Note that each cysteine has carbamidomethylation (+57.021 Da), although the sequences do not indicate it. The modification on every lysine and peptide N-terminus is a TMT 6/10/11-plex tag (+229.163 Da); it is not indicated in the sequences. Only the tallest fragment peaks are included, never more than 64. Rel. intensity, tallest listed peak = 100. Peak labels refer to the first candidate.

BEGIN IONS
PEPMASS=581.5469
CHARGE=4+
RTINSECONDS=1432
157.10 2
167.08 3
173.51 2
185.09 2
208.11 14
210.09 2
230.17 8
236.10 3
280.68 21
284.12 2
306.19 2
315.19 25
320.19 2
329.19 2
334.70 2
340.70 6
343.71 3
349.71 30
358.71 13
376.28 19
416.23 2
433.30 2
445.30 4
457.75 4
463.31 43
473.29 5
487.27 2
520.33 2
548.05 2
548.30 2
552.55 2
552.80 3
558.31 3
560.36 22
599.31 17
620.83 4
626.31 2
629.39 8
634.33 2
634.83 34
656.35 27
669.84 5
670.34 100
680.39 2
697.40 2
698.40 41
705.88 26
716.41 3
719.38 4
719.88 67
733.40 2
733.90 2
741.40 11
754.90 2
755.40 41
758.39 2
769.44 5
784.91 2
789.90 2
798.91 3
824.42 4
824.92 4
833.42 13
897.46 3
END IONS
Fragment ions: 376.28 [y1 +K], 463.31 [y2 +S], 560.36 [y3 +P], 280.68 [y3++], 416.23 [b2 +GE], 487.27 [b3 +A], 558.31 [b4 +A], 758.39 [b6 +AE], 457.75 [b7++ +R], 599.31 [b10++ +PGE], 634.83 [b11++ +A], 670.34 [b12++ +A], 719.88 [b13++ +V], 755.40 [b14++ +A], 798.91 [b15++ +S], 445.30 [y2-H2O], 629.39 [y4-H3PO4], 315.19 [y4-H3PO4++], 716.41 [y5-H3PO4], 358.71 [y5-H3PO4++], 897.46 [b7-NH3], 626.31 [b11-NH3++], 789.90 [b15-H2O++], 833.42 [b16-H3PO4++], 157.10 [PS-CO internal], 167.08 [PS-H2O internal], 185.09 [PS internal], 284.12 [PGE internal], 230.17 [whole tag]
What it could be:
#1 GEAAAERPGEAAVASS[+79.9663]PSK	very strong, 98%
PTMs: phosphorylation on S16
Elemental formula: C89[13C]8H162N25[15N]2O36P
Cleavages seen: 14 of 18
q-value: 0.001
Source protein: Myristoylated alanine-rich C-kinase substrate (MARCKS, P29966)
Residues: 12-30
Precursor neutral mass: 2322.158 Da

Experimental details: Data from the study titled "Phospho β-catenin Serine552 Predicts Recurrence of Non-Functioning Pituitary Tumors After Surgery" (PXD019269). The material is from Homo sapiens. Experimental condition: material: pituitary tumour tissue; clinical group: non-functioning pituitary tumour; extract: TiO2 phosphopeptide enrichment; tmt channels: non-invasive/non-recurrent (126), invasive (127, 129), recurrent (130); fraction: bRPLC fraction 6. The enzyme used for digestion was trypsin. The peptide ions were fragmented by HCD; the mass spectrometer was LTQ Orbitrap.